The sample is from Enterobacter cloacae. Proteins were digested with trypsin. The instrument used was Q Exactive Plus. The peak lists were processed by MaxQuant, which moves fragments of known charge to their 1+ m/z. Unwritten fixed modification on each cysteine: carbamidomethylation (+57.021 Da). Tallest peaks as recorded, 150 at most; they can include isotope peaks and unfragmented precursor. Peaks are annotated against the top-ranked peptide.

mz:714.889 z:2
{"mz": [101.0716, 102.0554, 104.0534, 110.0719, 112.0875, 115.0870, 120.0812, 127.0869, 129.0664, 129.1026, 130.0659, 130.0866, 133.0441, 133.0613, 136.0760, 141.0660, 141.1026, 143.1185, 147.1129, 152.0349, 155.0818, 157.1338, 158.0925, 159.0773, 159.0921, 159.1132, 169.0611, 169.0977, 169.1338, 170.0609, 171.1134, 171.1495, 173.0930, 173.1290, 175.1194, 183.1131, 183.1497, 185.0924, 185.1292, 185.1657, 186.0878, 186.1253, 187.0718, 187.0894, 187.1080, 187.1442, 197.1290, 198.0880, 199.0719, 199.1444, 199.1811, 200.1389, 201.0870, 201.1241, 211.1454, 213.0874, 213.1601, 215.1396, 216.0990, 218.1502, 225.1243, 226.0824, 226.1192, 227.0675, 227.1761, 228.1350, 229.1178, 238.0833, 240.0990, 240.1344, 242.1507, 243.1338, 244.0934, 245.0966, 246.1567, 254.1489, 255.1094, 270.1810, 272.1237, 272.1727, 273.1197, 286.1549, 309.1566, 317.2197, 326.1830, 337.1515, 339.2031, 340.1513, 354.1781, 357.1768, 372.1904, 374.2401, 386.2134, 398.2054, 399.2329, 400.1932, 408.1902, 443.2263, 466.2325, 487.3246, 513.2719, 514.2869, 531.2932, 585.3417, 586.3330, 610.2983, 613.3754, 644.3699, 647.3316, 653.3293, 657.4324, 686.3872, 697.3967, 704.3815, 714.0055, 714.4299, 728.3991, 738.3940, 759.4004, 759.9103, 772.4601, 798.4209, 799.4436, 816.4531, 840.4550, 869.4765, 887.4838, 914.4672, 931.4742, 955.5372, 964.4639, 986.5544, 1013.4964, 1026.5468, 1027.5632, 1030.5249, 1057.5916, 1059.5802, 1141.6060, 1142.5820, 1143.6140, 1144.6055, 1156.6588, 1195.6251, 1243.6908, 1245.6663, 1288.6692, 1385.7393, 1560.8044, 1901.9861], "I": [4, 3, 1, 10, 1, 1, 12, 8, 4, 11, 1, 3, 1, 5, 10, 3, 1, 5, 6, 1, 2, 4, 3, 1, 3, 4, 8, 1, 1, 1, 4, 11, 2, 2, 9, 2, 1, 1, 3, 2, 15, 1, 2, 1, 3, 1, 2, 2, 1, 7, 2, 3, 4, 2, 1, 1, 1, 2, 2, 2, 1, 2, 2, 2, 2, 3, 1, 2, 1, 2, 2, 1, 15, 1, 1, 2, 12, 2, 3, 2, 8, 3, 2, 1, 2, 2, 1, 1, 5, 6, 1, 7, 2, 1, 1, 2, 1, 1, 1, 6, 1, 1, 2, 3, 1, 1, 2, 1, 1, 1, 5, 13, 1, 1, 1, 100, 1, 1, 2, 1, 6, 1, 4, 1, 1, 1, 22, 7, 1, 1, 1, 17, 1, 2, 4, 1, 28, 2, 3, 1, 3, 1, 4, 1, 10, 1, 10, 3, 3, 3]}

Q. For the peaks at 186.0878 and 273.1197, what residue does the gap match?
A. Measured gap 87.0319 versus residue mass 87.0320: a match to serine (S).

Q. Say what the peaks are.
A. 147.11 = y1 | 317.22 = y3 | 374.24 = y4 | 487.32 = y5 | 657.43 = y7 | 772.46 = y8 | 887.48 = y9 | 986.55 = y10 | 1057.59 = y11 | 1156.66 = y12 | 1243.69 = y13 | 186.09 = b2 | 273.12 = b3 | 372.19 = b4 | 443.23 = b5 | 129.10 = y1-18 | 130.09 = y1-17 | 869.48 = y9-18 | 169.06 = b2-17 | 255.11 = b3-18 | 354.18 = b4-18 | 158.09 = a2 | 228.14 = int(LGG) | 270.18 = int(VAV) | 101.07 = immonium Q | 187.09 = b2 iso1

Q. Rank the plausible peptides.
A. GQSVAVDDGILGGLK
Confidence in the match: confident, 99%

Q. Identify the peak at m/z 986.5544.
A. The peak at m/z 986.5544 is the ion y10, which here means the last 10 residues (VDDGILGGLK), charge 1+.